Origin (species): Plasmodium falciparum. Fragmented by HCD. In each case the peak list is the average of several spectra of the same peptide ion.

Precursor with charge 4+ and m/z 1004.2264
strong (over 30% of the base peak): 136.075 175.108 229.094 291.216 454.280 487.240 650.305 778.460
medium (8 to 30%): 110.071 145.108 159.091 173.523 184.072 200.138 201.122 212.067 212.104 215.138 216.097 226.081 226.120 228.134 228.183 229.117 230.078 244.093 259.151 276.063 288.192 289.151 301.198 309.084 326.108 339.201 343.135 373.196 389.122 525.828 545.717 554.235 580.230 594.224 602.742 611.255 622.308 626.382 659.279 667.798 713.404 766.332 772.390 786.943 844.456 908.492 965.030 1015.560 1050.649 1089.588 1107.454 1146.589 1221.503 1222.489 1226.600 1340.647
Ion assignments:
- 291.22: y1 +K[iTRAQ4plex]
- 454.28: y2 +Y
- 778.46: y5 +PNI
- 1050.65: y6 +K[iTRAQ4plex]
- 525.83: y6^2
- 713.40: y9^2 +NNF
- 786.94: y10^2 +F
- 844.46: y11^2 +D
- 908.49: y12^2 +Q
- 965.03: y13^2 +L
- 1015.56: y14^2 +T
- 1146.59: y16^2 +DF
- 1226.60: y17^2 +C[Carbamidomethyl]
- 1340.65: y19^2 +NN
- 259.15: b1 +[iTRAQ4plex]-N
- 373.20: b2 +N
- 487.24: b3 +N
- 650.31: b4 +Y
- 1107.45: b8
- 1221.50: b9 +N
- 622.31: a4
- 200.14: internal NI-CO
- 212.10: internal PN
- 215.14: internal TL
- 216.10: internal QD-CO
- 228.13: internal NI
- 229.09: internal NN
- 230.08: internal DN
- 244.09: internal QD
- 276.06: internal C[Carbamidomethyl]D
- 343.14: internal NNN
- 389.12: internal NNC[Carbamidomethyl]
- 136.08: Imm-Y
- 145.11: intact tag
- 1222.49: b9 isotope
Likeliest peptide: [iTRAQ4plex]-NNNYDNNNNINNC[Carbamidomethyl]DFTLQDFNNFK[iTRAQ4plex]PNIYK[iTRAQ4plex]
Assignment confidence: almost certain, 99%
Formula: C166[13C]9H257N48[15N]3O56S
Bonds covered: 19 of 28